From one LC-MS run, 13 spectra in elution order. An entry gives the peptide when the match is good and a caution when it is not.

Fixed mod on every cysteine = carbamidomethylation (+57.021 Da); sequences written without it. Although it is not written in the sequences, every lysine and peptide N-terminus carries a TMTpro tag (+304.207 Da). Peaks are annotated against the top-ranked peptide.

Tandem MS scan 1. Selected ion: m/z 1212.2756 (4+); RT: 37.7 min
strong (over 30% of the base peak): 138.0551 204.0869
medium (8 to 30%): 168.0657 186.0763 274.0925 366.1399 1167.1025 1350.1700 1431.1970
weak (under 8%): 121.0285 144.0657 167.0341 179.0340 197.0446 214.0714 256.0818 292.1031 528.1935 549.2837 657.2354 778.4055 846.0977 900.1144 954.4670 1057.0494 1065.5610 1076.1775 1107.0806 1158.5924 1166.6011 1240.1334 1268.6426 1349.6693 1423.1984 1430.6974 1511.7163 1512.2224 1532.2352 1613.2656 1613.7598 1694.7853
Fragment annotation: no assignments
Candidates: no peptide assigned

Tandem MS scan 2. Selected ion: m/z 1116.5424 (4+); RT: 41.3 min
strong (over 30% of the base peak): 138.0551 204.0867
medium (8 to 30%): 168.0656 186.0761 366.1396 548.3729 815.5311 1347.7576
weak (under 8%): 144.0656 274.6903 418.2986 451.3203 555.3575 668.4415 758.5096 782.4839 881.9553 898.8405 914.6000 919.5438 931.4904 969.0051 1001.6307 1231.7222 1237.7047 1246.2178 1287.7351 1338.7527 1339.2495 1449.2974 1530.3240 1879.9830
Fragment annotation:
mz,ion
451.3203,y1+ +K
548.3729,y2+ +P
274.6903,y2++
758.5096,y4+ +PL
815.5311,y5+ +G
914.6000,y6+ +V
1001.6307,y7+ +S
1231.7222,y9+ +TE
418.2986,b1+ +L
555.3575,b2+ +H
668.4415,b3+ +I
782.4839,b4+ +N
919.5438,b5+ +H
138.0551,HexNAc fragment
144.0656,HexNAc fragment
168.0656,HexNAc-2H2O
186.0761,HexNAc-H2O
204.0867,HexNAc
366.1396,HexHexNAc
898.8405,Y1+++
1246.2178,Y0++
1347.7576,Y1++
1449.2974,Y2++
1530.3240,Y3++
Candidates:
  LHINHNNLTESVGPLPK with an N-glycan of about 1972 Da, composition not settled (90%)

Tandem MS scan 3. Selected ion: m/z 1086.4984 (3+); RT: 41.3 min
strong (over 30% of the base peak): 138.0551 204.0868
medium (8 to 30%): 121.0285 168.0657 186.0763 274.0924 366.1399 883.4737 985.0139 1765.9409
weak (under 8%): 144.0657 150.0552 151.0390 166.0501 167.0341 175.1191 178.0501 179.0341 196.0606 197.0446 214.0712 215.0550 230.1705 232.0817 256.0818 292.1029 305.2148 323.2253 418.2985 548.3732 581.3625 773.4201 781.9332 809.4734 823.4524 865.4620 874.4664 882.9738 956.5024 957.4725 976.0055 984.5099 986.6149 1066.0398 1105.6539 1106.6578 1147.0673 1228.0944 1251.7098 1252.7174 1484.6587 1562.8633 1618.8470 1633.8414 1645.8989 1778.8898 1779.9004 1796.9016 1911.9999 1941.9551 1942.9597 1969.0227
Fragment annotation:
mz,ion
175.1191,y1+ +R
418.2985,b1+ +L
581.3625,b2+ +Y
809.4734,b4+ +LD
138.0551,HexNAc fragment
144.0657,HexNAc fragment
168.0657,HexNAc-2H2O
186.0763,HexNAc-H2O
204.0868,HexNAc
274.0924,NeuAc-H2O
292.1029,NeuAc
366.1399,HexHexNAc
781.9332,Y0++
883.4737,Y1++
956.5024,Y1+Fuc++
985.0139,Y2++
1066.0398,Y3++
1147.0673,Y4++
1228.0944,Y5++
1562.8633,Y0+
1765.9409,Y1+
1911.9999,Y1+Fuc+
1969.0227,Y2+
305.2148,intact tag
Candidates:
  LYLDHNN[Glycan:HexNAc3Hex4Fuc1NeuAc1]LTR (90%)
Chemical formula: C128[13C]7H218N22[15N]2O67
Mass error: +5.2 ppm

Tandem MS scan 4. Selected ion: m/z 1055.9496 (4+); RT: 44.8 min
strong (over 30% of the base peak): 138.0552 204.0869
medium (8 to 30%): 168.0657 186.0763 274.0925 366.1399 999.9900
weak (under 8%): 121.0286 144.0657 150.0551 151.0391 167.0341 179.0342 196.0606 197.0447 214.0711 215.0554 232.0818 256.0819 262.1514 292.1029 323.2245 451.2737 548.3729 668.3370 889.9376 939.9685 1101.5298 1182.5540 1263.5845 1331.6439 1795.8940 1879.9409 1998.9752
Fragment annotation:
mz,ion
262.1514,y2+ +SR
668.3370,y6+
1101.5298,y10+
138.0552,HexNAc fragment
144.0657,HexNAc fragment
168.0657,HexNAc-2H2O
186.0763,HexNAc-H2O
204.0869,HexNAc
274.0925,NeuAc-H2O
292.1029,NeuAc
366.1399,HexHexNAc
999.9900,Y1++
1182.5540,Y3++
1263.5845,Y4++
1795.8940,Y0+
1998.9752,Y1+
Candidates:
  FENQTGFPPPDSR with an N-glycan of about 2425 Da, composition not settled (90%)

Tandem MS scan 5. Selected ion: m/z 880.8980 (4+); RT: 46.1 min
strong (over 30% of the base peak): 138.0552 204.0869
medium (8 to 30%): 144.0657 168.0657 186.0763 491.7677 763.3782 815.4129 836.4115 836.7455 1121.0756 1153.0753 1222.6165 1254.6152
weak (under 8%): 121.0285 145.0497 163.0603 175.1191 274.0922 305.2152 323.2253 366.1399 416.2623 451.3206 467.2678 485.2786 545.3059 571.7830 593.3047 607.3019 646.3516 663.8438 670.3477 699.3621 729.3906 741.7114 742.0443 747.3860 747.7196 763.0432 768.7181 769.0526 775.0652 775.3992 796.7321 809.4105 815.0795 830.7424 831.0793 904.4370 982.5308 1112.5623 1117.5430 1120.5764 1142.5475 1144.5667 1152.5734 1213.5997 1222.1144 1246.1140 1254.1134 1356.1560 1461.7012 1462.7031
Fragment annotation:
mz,ion
175.1191,y1+ +R
416.2623,y3+ +QI
545.3059,y4+ +E
646.3516,y5+ +T
982.5308,b6+
491.7677,b6++
571.7830,b7++ +C
1213.5997,b8+ +A
607.3019,b8++
663.8438,b9++ +L
699.3621,b10++ +A
729.3906,y6-CH4SO+
747.3860,b11-H2O++
138.0552,HexNAc fragment
144.0657,HexNAc fragment
168.0657,HexNAc-2H2O
186.0763,HexNAc-H2O
204.0869,HexNAc
366.1399,HexHexNAc
768.7181,Y0+++
836.4115,Y1+++
1152.5734,Y0++
1254.1134,Y1++
305.2152,intact tag
836.7455,Y1+++ iso1
1153.0753,Y0++ iso1
1254.6152,Y1++ iso1
Candidates:
  RGTFTDCALAN[Glycan:HexNAc2Hex5]M[Oxidation]TEQIR (90%)
Chemical formula: C135[13C]7H235N29[15N]2O67S2
Mass error: +2.2 ppm

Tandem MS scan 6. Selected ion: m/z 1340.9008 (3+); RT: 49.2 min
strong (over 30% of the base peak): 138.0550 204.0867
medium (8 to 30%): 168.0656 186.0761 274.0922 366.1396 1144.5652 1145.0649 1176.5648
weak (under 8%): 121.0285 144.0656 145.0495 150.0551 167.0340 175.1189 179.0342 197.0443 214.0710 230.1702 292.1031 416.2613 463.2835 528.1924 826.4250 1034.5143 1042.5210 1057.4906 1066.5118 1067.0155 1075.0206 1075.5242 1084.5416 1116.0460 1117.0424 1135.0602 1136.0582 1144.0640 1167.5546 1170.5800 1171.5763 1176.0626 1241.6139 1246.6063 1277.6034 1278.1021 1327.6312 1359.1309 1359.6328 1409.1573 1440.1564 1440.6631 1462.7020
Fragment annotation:
mz,ion
175.1189,y1+ +R
416.2613,y3+ +QI
463.2835,b2+ +GT
826.4250,b5+ +FTD
1057.4906,b7+ +CA
1170.5800,b8+ +L
1241.6139,b9+ +A
138.0550,HexNAc fragment
144.0656,HexNAc fragment
168.0656,HexNAc-2H2O
186.0761,HexNAc-H2O
204.0867,HexNAc
274.0922,NeuAc-H2O
292.1031,NeuAc
366.1396,HexHexNAc
528.1924,Hex2HexNAc
1176.0626,Y1++
1277.6034,Y2++
1171.5763,b8+ iso1
1278.1021,Y2++ iso1
Candidates:
  GTFTDCALAN[Glycan:HexNAc3Hex6NeuAc1]M[Oxidation]TEQIR (90%)
Chemical formula: C154[13C]7H263N27[15N]2O84S2
Mass error: -0.3 ppm

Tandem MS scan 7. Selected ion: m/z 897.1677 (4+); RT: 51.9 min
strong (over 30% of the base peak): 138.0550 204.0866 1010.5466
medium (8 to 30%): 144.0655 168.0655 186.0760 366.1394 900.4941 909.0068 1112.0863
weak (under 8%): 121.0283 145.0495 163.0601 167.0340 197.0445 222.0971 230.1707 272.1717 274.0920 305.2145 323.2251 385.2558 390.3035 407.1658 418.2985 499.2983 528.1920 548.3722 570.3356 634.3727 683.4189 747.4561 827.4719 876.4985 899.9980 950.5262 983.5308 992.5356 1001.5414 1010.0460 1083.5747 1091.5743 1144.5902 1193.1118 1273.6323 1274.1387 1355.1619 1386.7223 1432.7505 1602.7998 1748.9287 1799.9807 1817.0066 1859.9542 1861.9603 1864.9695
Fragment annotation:
mz,ion
272.1717,y2+ +PR
385.2558,y3+ +I
499.2983,y4+ +N
570.3356,y5+ +A
683.4189,y6+ +L
827.4719,y8+ +GS
418.2985,b1+ +I
634.3727,b3+ +TD
747.4561,b4+ +I
876.4985,b5+ +E
1432.7505,b11+
390.3035,a1+
138.0550,HexNAc fragment
144.0655,HexNAc fragment
168.0655,HexNAc-2H2O
186.0760,HexNAc-H2O
204.0866,HexNAc
366.1394,HexHexNAc
528.1920,Hex2HexNAc
909.0068,Y0++
1010.5466,Y1++
1083.5747,Y1+Fuc++
1112.0863,Y2++
1193.1118,Y3++
1274.1387,Y4++
1355.1619,Y5++
1817.0066,Y0+
305.2145,intact tag
Candidates:
  ITDIEN[Glycan:HexNAc4Hex5Fuc1]GSLANIPR (90%)
Chemical formula: C140[13C]7H246N24[15N]2O75
Mass error: +0.2 ppm

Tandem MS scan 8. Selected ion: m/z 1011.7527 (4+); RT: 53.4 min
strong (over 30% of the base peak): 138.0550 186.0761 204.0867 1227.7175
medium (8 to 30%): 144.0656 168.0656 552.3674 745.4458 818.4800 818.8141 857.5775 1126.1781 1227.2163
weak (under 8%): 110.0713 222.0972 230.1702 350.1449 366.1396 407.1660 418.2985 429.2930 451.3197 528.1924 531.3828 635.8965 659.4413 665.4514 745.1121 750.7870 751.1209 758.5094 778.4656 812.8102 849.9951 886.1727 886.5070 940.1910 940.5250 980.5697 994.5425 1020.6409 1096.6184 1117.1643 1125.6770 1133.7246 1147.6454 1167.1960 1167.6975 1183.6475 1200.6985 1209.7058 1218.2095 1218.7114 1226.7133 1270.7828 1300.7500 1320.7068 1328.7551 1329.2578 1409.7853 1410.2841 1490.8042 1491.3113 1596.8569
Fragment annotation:
mz,ion
451.3197,y1+ +K
552.3674,y2+ +T
665.4514,y3+ +I
980.5697,y6+ +SNN
418.2985,b1+ +L
531.3828,b2+ +L
659.4413,b3+ +Q
758.5094,b4+ +V
857.5775,b5+ +V
1020.6409,b6+ +Y
1133.7246,b7+ +L
1270.7828,b8+ +H
635.8965,b8++
849.9951,b12++
138.0550,HexNAc fragment
144.0656,HexNAc fragment
168.0656,HexNAc-2H2O
186.0761,HexNAc-H2O
204.0867,HexNAc
366.1396,HexHexNAc
528.1924,Hex2HexNAc
750.7870,Y0+++
818.4800,Y1+++
886.1727,Y2+++
940.1910,Y3+++
1125.6770,Y0++
1227.2163,Y1++
1328.7551,Y2++
1409.7853,Y3++
1490.8042,Y4++
110.0713,imm(H)
751.1209,Y0+++ iso1
818.8141,Y1+++ iso1
886.5070,Y2+++ iso1
940.5250,Y3+++ iso1
1126.1781,Y0++ iso1
1227.7175,Y1++ iso1
1329.2578,Y2++ iso1
1410.2841,Y3++ iso1
1491.3113,Y4++ iso1
Candidates:
  LLQVVYLHSNNITK carrying about 1794 Da of N-glycan of unsettled composition (90%)

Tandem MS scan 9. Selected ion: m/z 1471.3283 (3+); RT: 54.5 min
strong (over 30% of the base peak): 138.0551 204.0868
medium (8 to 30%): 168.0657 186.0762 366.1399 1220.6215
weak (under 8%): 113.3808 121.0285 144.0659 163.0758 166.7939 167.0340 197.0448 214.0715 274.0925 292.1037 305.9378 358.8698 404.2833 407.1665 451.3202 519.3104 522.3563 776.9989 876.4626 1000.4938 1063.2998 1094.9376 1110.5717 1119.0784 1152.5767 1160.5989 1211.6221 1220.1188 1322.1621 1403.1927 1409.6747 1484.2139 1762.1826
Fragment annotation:
mz,ion
451.3202,y1+ +K
522.3563,y2+ +A
404.2833,b1+ +V
519.3104,b2+ +D
876.4626,b5+ +LED
1152.5767,b7+ +FE
138.0551,HexNAc fragment
144.0659,HexNAc fragment
168.0657,HexNAc-2H2O
186.0762,HexNAc-H2O
204.0868,HexNAc
366.1399,HexHexNAc
1119.0784,Y0++
1220.6215,Y1++
1322.1621,Y2++
1403.1927,Y3++
1484.2139,Y4++
Candidates:
  VDLEDFENNTAYAK carrying about 2175 Da of N-glycan of unsettled composition (90%)

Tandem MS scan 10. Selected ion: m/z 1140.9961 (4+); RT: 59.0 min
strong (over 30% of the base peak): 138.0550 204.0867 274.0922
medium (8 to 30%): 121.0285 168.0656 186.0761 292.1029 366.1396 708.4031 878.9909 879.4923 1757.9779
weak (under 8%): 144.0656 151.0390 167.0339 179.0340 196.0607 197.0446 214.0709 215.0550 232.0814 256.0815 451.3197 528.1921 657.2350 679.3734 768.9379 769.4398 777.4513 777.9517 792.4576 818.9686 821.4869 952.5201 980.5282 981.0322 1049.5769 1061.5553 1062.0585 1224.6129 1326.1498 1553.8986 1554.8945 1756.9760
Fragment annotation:
mz,ion
451.3197,y1+ +K
708.4031,y3+ +PC
821.4869,y4+ +L
138.0550,HexNAc fragment
144.0656,HexNAc fragment
168.0656,HexNAc-2H2O
186.0761,HexNAc-H2O
204.0867,HexNAc
274.0922,NeuAc-H2O
292.1029,NeuAc
366.1396,HexHexNAc
528.1921,Hex2HexNAc
657.2350,HexHexNAcNeuAc
777.4513,Y0++
878.9909,Y1++
980.5282,Y2++
1061.5553,Y3++
1553.8986,Y0+
1756.9760,Y1+
879.4923,Y1++ iso1
981.0322,Y2++ iso1
1062.0585,Y3++ iso1
1554.8945,Y0+ iso1
1757.9779,Y1+ iso1
Candidates:
  GGNVTLPCK, glycosylated (about 3007 Da of glycan, composition uncertain) (90%)

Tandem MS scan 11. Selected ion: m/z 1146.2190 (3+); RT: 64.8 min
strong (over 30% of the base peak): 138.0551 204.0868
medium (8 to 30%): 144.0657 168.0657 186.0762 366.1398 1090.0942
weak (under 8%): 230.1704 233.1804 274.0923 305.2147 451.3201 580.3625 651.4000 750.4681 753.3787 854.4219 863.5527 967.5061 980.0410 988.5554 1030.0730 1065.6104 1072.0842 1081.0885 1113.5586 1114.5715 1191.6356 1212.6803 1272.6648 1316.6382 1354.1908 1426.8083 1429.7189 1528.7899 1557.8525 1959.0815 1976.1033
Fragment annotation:
mz,ion
451.3201,y1+ +K
580.3625,y2+ +E
651.4000,y3+ +A
750.4681,y4+ +V
863.5527,y5+ +L
1065.6104,y7+ +SD
1212.6803,y8+ +F
1426.8083,y10+ +TL
1557.8525,y11+ +M
1113.5586,b7+
138.0551,HexNAc fragment
144.0657,HexNAc fragment
168.0657,HexNAc-2H2O
186.0762,HexNAc-H2O
204.0868,HexNAc
366.1398,HexHexNAc
988.5554,Y0++
1090.0942,Y1++
1191.6356,Y2++
1272.6648,Y3++
1976.1033,Y0+
305.2147,intact tag
Candidates:
  N[Glycan:HexNAc4Hex4]MTLFSDLVAEK (90%)
Chemical formula: C132[13C]14H240N20[15N]4O66S
Mass error: +3.4 ppm

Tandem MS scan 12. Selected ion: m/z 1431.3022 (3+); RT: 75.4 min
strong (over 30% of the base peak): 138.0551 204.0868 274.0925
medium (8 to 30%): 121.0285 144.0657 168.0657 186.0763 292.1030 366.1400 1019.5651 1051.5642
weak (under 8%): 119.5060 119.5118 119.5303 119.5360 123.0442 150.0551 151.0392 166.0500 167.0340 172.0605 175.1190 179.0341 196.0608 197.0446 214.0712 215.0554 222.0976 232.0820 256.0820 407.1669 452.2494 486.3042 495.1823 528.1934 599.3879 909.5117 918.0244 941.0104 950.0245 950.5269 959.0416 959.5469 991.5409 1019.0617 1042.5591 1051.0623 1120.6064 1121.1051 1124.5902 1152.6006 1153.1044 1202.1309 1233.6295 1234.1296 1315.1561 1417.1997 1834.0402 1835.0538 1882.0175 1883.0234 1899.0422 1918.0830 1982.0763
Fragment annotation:
mz,ion
175.1190,y1+ +R
486.3042,y4+ +PTL
599.3879,y5+ +L
452.2494,b1+ +M[Oxidation]
138.0551,HexNAc fragment
144.0657,HexNAc fragment
168.0657,HexNAc-2H2O
186.0763,HexNAc-H2O
204.0868,HexNAc
366.1400,HexHexNAc
528.1934,Hex2HexNAc
1051.0623,Y1++
1233.6295,Y3++
1051.5642,Y1++ iso1
Candidates:
  M[Oxidation]IENGSLSFLPTLR, glycosylated (about 2394 Da of glycan, composition uncertain) (90%)

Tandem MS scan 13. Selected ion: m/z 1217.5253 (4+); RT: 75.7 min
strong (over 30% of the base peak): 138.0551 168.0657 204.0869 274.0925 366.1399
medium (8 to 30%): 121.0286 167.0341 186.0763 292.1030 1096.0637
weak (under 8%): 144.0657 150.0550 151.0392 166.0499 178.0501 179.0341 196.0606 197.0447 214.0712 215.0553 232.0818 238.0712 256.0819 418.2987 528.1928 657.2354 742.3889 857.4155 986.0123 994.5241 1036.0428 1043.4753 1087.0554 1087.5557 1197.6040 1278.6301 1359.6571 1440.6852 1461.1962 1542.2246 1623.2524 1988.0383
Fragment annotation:
mz,ion
742.3889,y5+
857.4155,y6+ +D
1043.4753,y8+ +GE
418.2987,b1+ +L
138.0551,HexNAc fragment
144.0657,HexNAc fragment
168.0657,HexNAc-2H2O
186.0763,HexNAc-H2O
204.0869,HexNAc
274.0925,NeuAc-H2O
292.1030,NeuAc
366.1399,HexHexNAc
528.1928,Hex2HexNAc
657.2354,HexHexNAcNeuAc
994.5241,Y0++
1096.0637,Y1++
1197.6040,Y2++
1278.6301,Y3++
1359.6571,Y4++
1440.6852,Y5++
1988.0383,Y0+
Candidates:
  LANLTQGEDQYYLR plus an N-glycan near 2879 Da; its composition is open (90%)

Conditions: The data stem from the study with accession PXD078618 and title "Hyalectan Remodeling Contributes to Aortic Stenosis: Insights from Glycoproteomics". Taxonomy: Homo sapiens. The sample: material: aortic valve leaflet; extract: guanidine HCl extract, glycopeptide enriched (HILIC-Z); multiplexed groups: control valve, noncalcified and calcified regions of diseased valve, pooled reference. Proteolysis was carried out with trypsin. Recorded with HCD fragmentation (instrument: Orbitrap Ascend).